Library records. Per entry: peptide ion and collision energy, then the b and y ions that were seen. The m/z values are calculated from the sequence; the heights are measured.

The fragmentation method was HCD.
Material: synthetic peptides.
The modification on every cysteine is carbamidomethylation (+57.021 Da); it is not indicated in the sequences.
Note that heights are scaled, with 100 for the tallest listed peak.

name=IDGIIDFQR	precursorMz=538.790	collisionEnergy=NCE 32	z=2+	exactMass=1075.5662
175.119(10%) (y1)
229.118(8%) (b2)
286.140(22%) (b3)
303.178(3%) (y2)
399.224(6%) (b4)
450.246(23%) (y3)
512.308(1%) (b5)
565.273(35%) (y4)
678.357(57%) (y5)
791.441(10%) (y6)
848.462(24%) (y7)
963.489(100%) (y8)

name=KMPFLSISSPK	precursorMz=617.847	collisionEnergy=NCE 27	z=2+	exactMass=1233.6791
147.113(1%) (y1)
244.166(4%) (y2)
260.143(16%) (b2)
331.198(2%) (y3)
418.230(2%) (y4)
488.279(41%) (y9 2+)
504.264(1%) (b4)
531.314(1%) (y5)
553.799(11%) (y10 2+)
617.348(6%) (b5)
618.346(70%) (y6)
731.430(8%) (y7)
817.464(1%) (b7)
878.498(5%) (y8)
904.496(1%) (b8)
975.551(100%) (y9)
991.528(2%) (b9)
1106.591(15%) (y10)

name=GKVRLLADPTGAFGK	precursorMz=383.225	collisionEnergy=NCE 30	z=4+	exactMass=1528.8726
147.113(13%) (y1)
176.105(3%) (y3 2+)
186.124(19%) (b2)
204.134(41%) (y2)
211.624(2%) (y4 2+)
221.150(2%) (b4 2+)
240.134(2%) (y5 2+)
277.692(2%) (b5 2+)
285.192(2%) (b3)
334.234(11%) (b6 2+)
351.203(43%) (y3)
369.753(13%) (b7 2+)
422.240(11%) (y4)
427.266(100%) (b8 2+)
441.293(3%) (b4)
442.922(7%) (b13 3+)
475.793(6%) (b9 2+)
479.261(59%) (y5)
554.377(4%) (b5)
554.827(1%) (b11 2+)
580.309(6%) (y6)
667.461(4%) (b6)
738.498(7%) (b7)
853.525(16%) (b8)

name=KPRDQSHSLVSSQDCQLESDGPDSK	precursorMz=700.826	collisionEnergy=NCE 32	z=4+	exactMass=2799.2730
147.113(28%) (y1)
234.145(36%) (y2)
383.544(9%) (b10 3+)
446.225(19%) (y4)
468.736(16%) (b8 2+)
497.283(8%) (b4)
503.246(81%) (y5)
522.594(12%) (b14 3+)
525.278(29%) (b9 2+)
574.812(60%) (b10 2+)
618.328(24%) (b11 2+)
661.844(15%) (b12 2+)
705.305(85%) (y7)
725.873(28%) (b13 2+)
783.387(70%) (b14 2+)
834.348(100%) (y8)
863.402(16%) (b15 2+)
876.373(9%) (y16 2+)
927.432(24%) (b16 2+)
947.432(59%) (y9)
1075.490(12%) (y10)
1148.617(11%) (b10)
1322.681(11%) (b12)

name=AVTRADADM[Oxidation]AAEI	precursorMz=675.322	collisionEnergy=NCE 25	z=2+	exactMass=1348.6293
132.102(5%) (y1)
171.113(4%) (b2)
261.145(19%) (y2)
272.160(1%) (b3)
332.182(7%) (y3)
400.698(2%) (b8 2+)
403.219(4%) (y4)
428.262(2%) (b4)
474.216(74%) (b9 2+)
509.735(100%) (b10 2+)
545.253(60%) (b11 2+)
550.254(2%) (y5)
609.775(39%) (b12 2+)
614.326(7%) (b6)
665.281(1%) (y6)
685.363(8%) (b7)
800.390(11%) (b8)
947.425(21%) (b9)
1018.462(37%) (b10)
1089.499(59%) (b11)
1179.531(2%) (y11)
1218.542(15%) (b12)

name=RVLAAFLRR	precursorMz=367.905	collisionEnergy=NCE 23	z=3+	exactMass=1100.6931
175.119(51%) (y1)
256.171(4%) (b5 2+)
256.177(4%) (b2)
296.190(11%) (y4 2+)
331.220(8%) (y2)
331.708(6%) (y5 2+)
367.227(35%) (y6 2+)
369.261(12%) (b3)
423.769(18%) (y7 2+)
440.298(40%) (b4)
444.304(11%) (y3)
464.298(73%) (b8 2+)
473.303(100%) (y8 2+)
511.335(56%) (b5)
591.373(7%) (y4)
658.404(15%) (b6)

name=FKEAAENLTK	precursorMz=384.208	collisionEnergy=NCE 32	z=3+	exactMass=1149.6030
147.113(55%) (y1)
203.110(1%) (b3 2+)
238.629(3%) (b4 2+)
248.160(100%) (y2)
274.147(3%) (b5 2+)
276.171(20%) (b2)
338.187(1%) (y6 2+)
338.669(1%) (b6 2+)
361.245(33%) (y3)
395.690(1%) (b7 2+)
405.213(19%) (b3)
475.287(41%) (y4)
476.250(28%) (b4)
502.275(6%) (y9 2+)
547.287(25%) (b5)
604.330(23%) (y5)
675.367(5%) (y6)
676.330(7%) (b6)
746.404(4%) (y7)
790.373(5%) (b7)
875.447(3%) (y8)

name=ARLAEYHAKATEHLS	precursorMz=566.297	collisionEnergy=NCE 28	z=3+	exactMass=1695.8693
106.050(18%) (y1)
110.071(35%) (Imm-H)
219.134(30%) (y2)
352.690(6%) (b6 2+)
356.193(9%) (y3)
421.219(61%) (b7 2+)
428.730(9%) (y8 2+)
456.738(32%) (b8 2+)
497.259(11%) (y9 2+)
520.785(17%) (b9 2+)
541.309(42%) (b5)
556.304(8%) (b10 2+)
578.791(29%) (y10 2+)
657.320(16%) (y6)
671.349(26%) (b12 2+)
704.373(36%) (b6)
739.879(100%) (b13 2+)
785.415(17%) (y7)
841.432(8%) (b7)
856.452(14%) (y8)

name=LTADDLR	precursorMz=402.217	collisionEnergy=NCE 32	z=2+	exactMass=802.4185
175.119(17%) (y1)
215.139(11%) (b2)
288.203(100%) (y2)
295.151(1%) (y5 2+)
345.674(1%) (y6 2+)
401.203(1%) (b4)
403.230(19%) (y3)
516.230(1%) (b5)
518.257(14%) (y4)
589.294(60%) (y5)
690.342(48%) (y6)

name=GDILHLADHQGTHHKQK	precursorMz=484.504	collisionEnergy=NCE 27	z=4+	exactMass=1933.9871
147.113(13%) (y1)
173.056(12%) (b2)
270.666(17%) (y4 2+)
275.171(4%) (y2)
286.140(27%) (b3)
367.528(18%) (y9 3+)
399.224(3%) (b4)
403.266(5%) (y3)
405.871(2%) (y10 3+)
418.230(11%) (y7 2+)
429.550(3%) (y11 3+)
465.897(5%) (b13 3+)
467.244(22%) (y12 3+)
482.260(11%) (y8 2+)
486.749(8%) (b9 2+)
511.583(5%) (b14 3+)
512.931(100%) (y13 3+)
536.283(6%) (b5)
550.625(85%) (y14 3+)
550.778(14%) (b10 2+)
579.289(6%) (b11 2+)
588.320(49%) (y15 3+)
596.968(11%) (b16 3+)
608.302(12%) (y10 2+)
626.662(5%) (y16 3+)
643.821(10%) (y11 2+)
698.342(6%) (b13 2+)
700.363(14%) (y12 2+)
768.893(5%) (y13 2+)
835.431(7%) (b8)
835.453(7%) (y7)

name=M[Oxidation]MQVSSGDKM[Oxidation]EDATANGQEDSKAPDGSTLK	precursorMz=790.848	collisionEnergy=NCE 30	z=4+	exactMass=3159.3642
147.113(23%) (y1)
260.197(12%) (y2)
279.083(100%) (b2)
359.193(5%) (y7 2+)
361.245(9%) (y3)
407.142(67%) (b3)
448.277(3%) (y4)
458.759(6%) (y9 2+)
502.275(21%) (y10 2+)
505.298(41%) (y5)
506.210(35%) (b4)
559.788(8%) (y11 2+)
593.242(3%) (b5)
624.309(8%) (y12 2+)
628.751(4%) (b11 2+)
686.265(8%) (b12 2+)
688.339(4%) (y13 2+)
716.849(23%) (y14 2+)
717.378(85%) (y7)
770.357(10%) (y22 3+)
773.871(26%) (y15 2+)
788.415(50%) (y8)
809.389(30%) (y16 2+)
827.706(6%) (y24 3+)
856.717(13%) (y25 3+)
859.913(28%) (y17 2+)
885.728(56%) (y26 3+)
895.432(28%) (y18 2+)
916.510(9%) (y9)
918.751(26%) (y27 3+)
952.945(19%) (y19 2+)
961.437(33%) (y28 3+)
980.418(6%) (b9)
1003.542(12%) (y10)
1017.467(9%) (y20 2+)
1090.984(9%) (y21 2+)
1118.569(12%) (y11)
1247.611(11%) (y12)
1432.691(4%) (y14)
1546.734(4%) (y15)

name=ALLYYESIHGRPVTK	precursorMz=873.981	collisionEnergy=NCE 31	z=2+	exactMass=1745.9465
147.113(4%) (y1)
185.128(81%) (b2)
248.160(15%) (y2)
298.213(89%) (b3)
397.735(5%) (y7 2+)
444.282(24%) (y4)
454.277(2%) (y8 2+)
461.276(20%) (b4)
497.793(8%) (y9 2+)
562.315(10%) (y10 2+)
600.383(8%) (y5)
624.339(7%) (b5)
643.846(30%) (y11 2+)
652.343(5%) (b11 2+)
657.404(75%) (y6)
725.378(40%) (y12 2+)
750.404(4%) (b13 2+)
753.382(4%) (b6)
781.920(35%) (y13 2+)
794.463(100%) (y7)
800.928(4%) (b14 2+)
838.462(6%) (y14 2+)
840.414(5%) (b7)
907.547(22%) (y8)
994.579(69%) (y9)
1090.557(9%) (b9)
1123.622(64%) (y10)
1147.578(3%) (b10)
1286.685(80%) (y11)
1303.679(12%) (b11)
1449.749(44%) (y12)
1499.801(3%) (b13)
1562.833(13%) (y13)